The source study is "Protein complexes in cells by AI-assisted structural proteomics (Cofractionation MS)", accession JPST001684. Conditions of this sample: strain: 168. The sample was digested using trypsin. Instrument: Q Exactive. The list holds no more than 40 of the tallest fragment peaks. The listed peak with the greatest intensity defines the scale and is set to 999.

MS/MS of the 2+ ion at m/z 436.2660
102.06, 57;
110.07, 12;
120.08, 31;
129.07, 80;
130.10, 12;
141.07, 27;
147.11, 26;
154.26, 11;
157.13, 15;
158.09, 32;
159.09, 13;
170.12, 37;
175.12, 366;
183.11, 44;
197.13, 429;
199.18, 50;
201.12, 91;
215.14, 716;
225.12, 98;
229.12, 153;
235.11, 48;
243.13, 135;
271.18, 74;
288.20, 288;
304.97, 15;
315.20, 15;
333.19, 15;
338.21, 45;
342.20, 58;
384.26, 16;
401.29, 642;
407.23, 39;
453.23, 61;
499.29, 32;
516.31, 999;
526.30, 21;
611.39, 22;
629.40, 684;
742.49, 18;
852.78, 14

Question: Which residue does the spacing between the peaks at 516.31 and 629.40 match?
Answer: Spacing 113.09 -> leucine or isoleucine (L/I), residue mass 113.08.

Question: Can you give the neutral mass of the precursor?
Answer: Take the m/z, subtract 1.00728, multiply what remains by 2, and you get 870.517 Da.

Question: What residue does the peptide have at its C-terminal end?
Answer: R (arginine).

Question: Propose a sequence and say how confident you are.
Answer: {"ELLDLLR": "strong, 85%", "ELLDLIR": "very weak, 5%", "ELIDLIR": "very weak, 5%"}
The sequence fits with Ile and with Leu.

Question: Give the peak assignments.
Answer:
y1	175.12
y2	288.20
y3	401.29
y4	516.31
y5	629.40
y5²⁺	315.20
b2	243.13
y1-NH3	158.09
y2-NH3	271.18
y3-NH3	384.26
y4-NH3	499.29
y5-H2O	611.39
b2-H2O	225.12
b3-H2O	338.21
b4-H2O	453.23
a1	102.06
a2	215.14
LD-CO internal	201.12
LD internal	229.12
LLD internal	342.20

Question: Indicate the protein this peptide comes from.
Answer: Probable tRNA-dihydrouridine synthase 2 (dus2, O31546), residues 253 to 259.

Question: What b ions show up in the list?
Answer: b2.

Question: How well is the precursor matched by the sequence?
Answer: Computed m/z 436.2660, giving 0.0 ppm error.

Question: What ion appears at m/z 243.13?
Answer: Ion: b2. m/z: 243.13. Corresponds to the first 2 residues (EL), charge 1+.